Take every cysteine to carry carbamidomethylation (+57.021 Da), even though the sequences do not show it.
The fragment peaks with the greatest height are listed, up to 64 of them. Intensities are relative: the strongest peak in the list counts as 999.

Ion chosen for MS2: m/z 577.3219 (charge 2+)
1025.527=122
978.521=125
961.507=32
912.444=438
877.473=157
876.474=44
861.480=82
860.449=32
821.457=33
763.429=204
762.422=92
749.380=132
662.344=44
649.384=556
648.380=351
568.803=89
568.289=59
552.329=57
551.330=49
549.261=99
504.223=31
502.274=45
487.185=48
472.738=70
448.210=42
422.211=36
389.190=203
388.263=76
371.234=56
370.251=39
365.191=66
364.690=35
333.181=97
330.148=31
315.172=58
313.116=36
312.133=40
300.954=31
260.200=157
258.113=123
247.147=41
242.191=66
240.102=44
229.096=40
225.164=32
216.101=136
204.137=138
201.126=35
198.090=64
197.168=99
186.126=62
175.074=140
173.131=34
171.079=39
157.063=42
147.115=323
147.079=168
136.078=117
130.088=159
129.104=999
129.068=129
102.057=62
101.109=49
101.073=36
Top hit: KIYSITDEGK
Reliability: 0.90
Mods: none; Chemical formula: C51H84N12O18; Precursor error: +23.0 ppm; Matched intensity: 44%; Precursor neutral mass: 1152.629 Da
Marked peaks: a1 101.109 | imm. E 102.057 | y1-H2O 129.104 | y1-NH3 130.088 | imm. Y 136.078 | y1 147.115 | y2-H2O 186.126 | y2 204.137 | b2-NH3 225.164 | b2 242.191 | y3-H2O 315.172 | y3 333.181 | y4 448.210 | y5 549.261 | precursor-NH3++ 568.803 | y6 662.344 | y7 749.380 | b7 821.457 | y8 912.444 | y9 1025.527
Likely co-fragmented peptide: SSTNNPYQIK, charge 2, m/z 576.30; its peaks: b2 175.074 | y2 260.200 | y3 388.263 | y4 551.330 | y5 648.380 | y6 762.422 | y7 876.474

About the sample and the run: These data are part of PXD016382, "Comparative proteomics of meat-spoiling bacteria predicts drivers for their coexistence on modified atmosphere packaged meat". Recorded for this sample: material: bacterial cells; medium: meat simulation medium; time: exponential growth phase. The peptides result from digestion with trypsin. Instrument: Q Exactive HF-X; fragmentation: HCD.